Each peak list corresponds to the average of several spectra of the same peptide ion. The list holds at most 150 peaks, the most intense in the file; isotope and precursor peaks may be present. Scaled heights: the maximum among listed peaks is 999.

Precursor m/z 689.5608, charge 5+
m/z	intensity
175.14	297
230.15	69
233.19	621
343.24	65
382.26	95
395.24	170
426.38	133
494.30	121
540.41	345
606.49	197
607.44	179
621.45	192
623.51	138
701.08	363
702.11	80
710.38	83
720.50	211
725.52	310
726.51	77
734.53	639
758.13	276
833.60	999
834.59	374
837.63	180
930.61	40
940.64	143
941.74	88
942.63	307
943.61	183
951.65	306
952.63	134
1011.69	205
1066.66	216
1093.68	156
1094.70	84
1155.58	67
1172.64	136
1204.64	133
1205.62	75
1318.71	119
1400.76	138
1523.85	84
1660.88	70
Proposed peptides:
#1 LLLHEQVPYPVYFALHDDNLDNLLADIHR (probable)
Modified residues: none
Chemical formula: C159H239N41O45
Monoisotopic mass: 3442.7674 Da
Share of listed intensity explained: 46%
Cleavages seen: 12 of 28
Residues the ladder does not order: L1-E5, P10-L15, D17-L20, L23-A25, D26-H28
Peak labels: b(7) (833.60), b(6) (734.53), b(7) 13C (834.59), y(4) (540.41), y(8) (951.65), y(1) (175.14), y(9) (1066.66), b(5) (606.49), y(7) (837.63), b(9) (1093.68), y(8) 13C (952.63), b(9) 13C (1094.70), y(13) (1523.85), y(14) (1660.88), b(8) (930.61)

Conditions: Origin (species): Zea mays. Fragmentation | HCD. The fragment scans are low resolution (about ±0.5 m/z).